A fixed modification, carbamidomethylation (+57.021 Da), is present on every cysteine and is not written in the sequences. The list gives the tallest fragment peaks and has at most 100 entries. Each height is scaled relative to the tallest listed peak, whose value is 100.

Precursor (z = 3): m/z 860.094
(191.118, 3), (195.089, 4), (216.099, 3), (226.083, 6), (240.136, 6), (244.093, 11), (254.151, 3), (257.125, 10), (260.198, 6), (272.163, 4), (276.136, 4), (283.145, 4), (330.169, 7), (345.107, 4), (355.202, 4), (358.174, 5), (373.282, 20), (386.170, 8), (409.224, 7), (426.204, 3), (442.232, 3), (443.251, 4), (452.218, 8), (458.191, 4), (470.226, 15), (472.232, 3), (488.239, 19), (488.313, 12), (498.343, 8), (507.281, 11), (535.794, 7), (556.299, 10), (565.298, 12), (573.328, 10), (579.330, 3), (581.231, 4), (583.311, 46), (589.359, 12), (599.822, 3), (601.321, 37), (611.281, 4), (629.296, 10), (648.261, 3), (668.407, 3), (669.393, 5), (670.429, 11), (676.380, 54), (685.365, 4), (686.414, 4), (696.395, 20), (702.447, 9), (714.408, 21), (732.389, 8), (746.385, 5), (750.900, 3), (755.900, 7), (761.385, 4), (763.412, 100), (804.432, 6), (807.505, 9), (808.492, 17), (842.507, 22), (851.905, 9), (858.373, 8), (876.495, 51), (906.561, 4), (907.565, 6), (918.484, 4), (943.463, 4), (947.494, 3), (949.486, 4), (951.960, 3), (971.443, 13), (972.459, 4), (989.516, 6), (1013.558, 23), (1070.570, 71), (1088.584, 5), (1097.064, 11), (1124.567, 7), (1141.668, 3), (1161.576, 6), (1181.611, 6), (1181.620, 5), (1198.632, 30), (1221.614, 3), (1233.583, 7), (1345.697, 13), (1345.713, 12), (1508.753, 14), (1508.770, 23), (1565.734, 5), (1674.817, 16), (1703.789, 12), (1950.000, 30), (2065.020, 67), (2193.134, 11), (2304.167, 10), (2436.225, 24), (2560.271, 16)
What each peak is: 409.224 is y3 +YAR, 579.330 is y5 +GI, 676.380 is y6 +P, 763.412 is y7 +S, 876.495 is y8 +I, 1013.558 is y9 +H, 507.281 is y9^2, 1070.570 is y10 +G, 535.794 is y10^2, 1198.632 is y11 +Q, 599.822 is y11^2, 1345.697 is y12 +F, 1508.770 is y13 +Y, 804.432 is y14^2 +V, 918.484 is y16^2 +DL, 1950.000 is y18 +GG, 2065.020 is y19 +D, 2193.134 is y20 +K, 1097.064 is y20^2, 1161.576 is y21^2 +E, 2436.225 is y22 +N, 257.125 is b3 +AAN, 386.170 is b4 +E, 629.296 is b6 +KD, 858.373 is b9 +GGD, 971.443 is b10 +L, 1233.583 is b12 +VY, 1565.734 is b15 +FQG, 851.905 is b16^2 +H, 951.960 is b18^2 +IS, 746.385 is y7-17, 1181.611 is y11-17, 2304.167 is y21-18, 611.281 is b6-18, 943.463 is b18-17^2, 358.174 is a4, 195.089 is internal GH, 216.099 is internal NE-28, 226.083 is internal NE-18, 244.093 is internal NE, 276.136 is internal FQ, 345.107 is internal DGGD, 355.202 is internal ISPG
Likeliest peptide: AANEKDGGDLVYFQGHISPGIYAR (prob. 99%)
Mods: none
Calculated monoisotopic mass: 2577.2612 Da
Cleavages seen: 18 of 23
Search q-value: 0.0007
Observed mass: 2577.260 Da
Order not fixed by the main ion series: G20-I21, Y22-R24

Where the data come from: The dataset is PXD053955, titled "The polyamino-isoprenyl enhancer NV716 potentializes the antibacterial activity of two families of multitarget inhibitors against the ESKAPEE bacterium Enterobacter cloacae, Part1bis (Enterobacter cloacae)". This one is from Enterobacter cloacae. Sample conditions: strain: ATCC 23355; material: cell lysate; extract: streptavidin enrichment of click-labelled proteins. The protease used was trypsin. Run on Q Exactive Plus. Fragment m/z values are singly charged equivalents where a charge could be assigned, and as recorded otherwise.